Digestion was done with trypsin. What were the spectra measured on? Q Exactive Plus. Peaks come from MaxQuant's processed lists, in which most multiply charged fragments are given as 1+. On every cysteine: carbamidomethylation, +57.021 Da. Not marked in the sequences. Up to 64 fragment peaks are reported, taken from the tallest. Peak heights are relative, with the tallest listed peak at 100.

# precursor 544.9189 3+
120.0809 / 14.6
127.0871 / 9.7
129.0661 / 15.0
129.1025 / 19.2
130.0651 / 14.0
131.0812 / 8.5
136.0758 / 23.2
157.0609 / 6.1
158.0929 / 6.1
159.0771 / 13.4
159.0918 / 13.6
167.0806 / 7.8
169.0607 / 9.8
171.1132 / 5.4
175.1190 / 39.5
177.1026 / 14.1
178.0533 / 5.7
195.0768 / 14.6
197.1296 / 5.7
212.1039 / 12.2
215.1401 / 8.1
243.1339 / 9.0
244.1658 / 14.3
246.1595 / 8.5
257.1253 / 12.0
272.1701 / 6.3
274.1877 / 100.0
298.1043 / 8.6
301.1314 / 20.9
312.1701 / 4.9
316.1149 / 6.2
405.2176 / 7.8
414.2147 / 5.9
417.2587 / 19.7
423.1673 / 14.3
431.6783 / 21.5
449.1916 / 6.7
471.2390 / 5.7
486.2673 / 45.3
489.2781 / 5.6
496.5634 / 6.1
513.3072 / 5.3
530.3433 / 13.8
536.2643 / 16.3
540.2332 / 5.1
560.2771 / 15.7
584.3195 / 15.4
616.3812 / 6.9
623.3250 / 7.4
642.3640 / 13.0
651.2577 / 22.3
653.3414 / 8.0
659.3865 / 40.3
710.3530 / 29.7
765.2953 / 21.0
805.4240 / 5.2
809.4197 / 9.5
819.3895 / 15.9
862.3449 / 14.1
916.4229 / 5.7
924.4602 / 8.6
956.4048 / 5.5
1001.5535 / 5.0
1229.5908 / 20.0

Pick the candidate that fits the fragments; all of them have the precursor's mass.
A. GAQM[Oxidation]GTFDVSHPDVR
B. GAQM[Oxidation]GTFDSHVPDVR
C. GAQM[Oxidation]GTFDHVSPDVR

Candidate A. Number of matched b and y ions: 13 for A, 10 for B and 10 for C.

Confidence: 0.99
Fragment matches:
ion	m/z
y1	175.1190
y2	274.1877
y4	486.2673
y5	623.3250
y5^2	312.1701
y6	710.3530
y7	809.4197
y7^2	405.2176
y8	924.4602
y9^2	536.2643
y11	1229.5908
b2	129.0661
b3	257.1253
y1-NH3	158.0929
imm F	120.0809